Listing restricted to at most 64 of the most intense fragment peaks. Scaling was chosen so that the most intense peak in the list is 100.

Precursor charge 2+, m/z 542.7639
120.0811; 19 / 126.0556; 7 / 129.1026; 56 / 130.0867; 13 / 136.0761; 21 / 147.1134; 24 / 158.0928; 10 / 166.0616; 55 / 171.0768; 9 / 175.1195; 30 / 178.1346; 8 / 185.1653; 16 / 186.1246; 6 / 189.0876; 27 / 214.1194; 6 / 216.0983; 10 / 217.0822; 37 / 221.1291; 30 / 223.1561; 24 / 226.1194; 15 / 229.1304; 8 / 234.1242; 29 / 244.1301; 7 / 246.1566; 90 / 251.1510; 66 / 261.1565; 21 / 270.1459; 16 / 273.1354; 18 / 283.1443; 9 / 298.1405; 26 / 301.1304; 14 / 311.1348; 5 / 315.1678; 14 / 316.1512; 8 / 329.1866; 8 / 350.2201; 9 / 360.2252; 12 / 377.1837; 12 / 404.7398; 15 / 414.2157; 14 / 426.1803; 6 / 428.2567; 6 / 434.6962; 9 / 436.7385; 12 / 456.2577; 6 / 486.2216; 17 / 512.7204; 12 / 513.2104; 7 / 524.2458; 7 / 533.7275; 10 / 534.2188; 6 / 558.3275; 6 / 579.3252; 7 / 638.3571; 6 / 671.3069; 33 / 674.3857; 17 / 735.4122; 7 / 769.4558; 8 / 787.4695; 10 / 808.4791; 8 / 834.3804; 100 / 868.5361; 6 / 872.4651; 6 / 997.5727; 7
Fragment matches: 120.0811: F immonium, 136.0761: Y immonium, 158.0928: y(1)-NH3, 175.1195: y(1), 223.1561: a(2), 229.1304: y(2)-NH3, 246.1566: y(2), 251.1510: b(2), 414.2157: b(3), 486.2216: y(7)²⁺, 524.2458: y(4), 834.3804: y(6)
Proposed sequence: IHYFYDAR
ID confidence: near certain
Elemental formula: C52H69N13O13
Calculated mass: 1083.5138 Da
Mass error: -0.5 ppm
Backbone bonds with an ion: 6 of 7
Species: Bombyx mori
Neutral mass: 1083.513 Da
Residues the ladder does not order: Y5-D6

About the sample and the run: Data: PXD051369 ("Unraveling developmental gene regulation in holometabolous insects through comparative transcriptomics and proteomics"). The sample was prepared from Bombyx mori. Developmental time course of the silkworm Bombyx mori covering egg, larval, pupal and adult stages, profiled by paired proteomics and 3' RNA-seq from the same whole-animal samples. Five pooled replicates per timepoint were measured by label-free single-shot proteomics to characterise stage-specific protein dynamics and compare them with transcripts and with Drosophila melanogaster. Sample details: material: whole animal; time: pupa, day 3 post-pupation; stage: pupa. Protease: trypsin. MS/MS on Orbitrap Exploris 480, fragmentation by HCD.